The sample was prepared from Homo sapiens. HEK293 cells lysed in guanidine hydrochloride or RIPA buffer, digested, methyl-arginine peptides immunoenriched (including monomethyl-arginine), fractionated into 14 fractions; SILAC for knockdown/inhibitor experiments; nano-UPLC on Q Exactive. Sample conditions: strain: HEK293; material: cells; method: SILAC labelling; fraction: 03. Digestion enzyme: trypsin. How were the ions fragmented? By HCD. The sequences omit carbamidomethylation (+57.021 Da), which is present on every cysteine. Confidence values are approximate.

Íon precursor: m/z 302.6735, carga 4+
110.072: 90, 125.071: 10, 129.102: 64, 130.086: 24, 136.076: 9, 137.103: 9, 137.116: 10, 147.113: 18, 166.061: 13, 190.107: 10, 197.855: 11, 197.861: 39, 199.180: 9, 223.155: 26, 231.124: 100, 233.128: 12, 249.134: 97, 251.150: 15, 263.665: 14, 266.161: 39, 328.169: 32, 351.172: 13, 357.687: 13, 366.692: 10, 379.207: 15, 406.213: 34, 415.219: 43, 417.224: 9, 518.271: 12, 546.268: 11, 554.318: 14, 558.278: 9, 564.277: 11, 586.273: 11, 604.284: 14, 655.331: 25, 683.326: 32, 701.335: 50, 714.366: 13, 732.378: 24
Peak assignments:
147.113,y1 +K
732.378,y5
366.692,y5^2
415.219,y6^2 +P
266.161,b2 +KH
129.102,y1-H2O
130.086,y1-NH3
714.366,y5-H2O
357.687,y5-H2O^2
406.213,y6-H2O^2
249.134,b2-NH3
125.071,b2-NH3^2
223.155,int. HI-CO
251.150,int. HI
417.224,int. PYR
546.268,int. PYRE
586.273,int. YREH
683.326,int. PYREH
110.072,imm(H)
136.076,imm(Y)
Ranked matches:
1. KHIPYREHK | 0.99
Modifications: none; Formula: C55H86N18O13; Calculated monoisotopic mass: 1206.6622 Da; Mass error: +2.2 ppm; Explained intensity: 58%; Bond coverage: 4 of 8; Precursor neutral mass: 1206.665 Da; Order not fixed by the main ion series: K1-H2, Y5-H8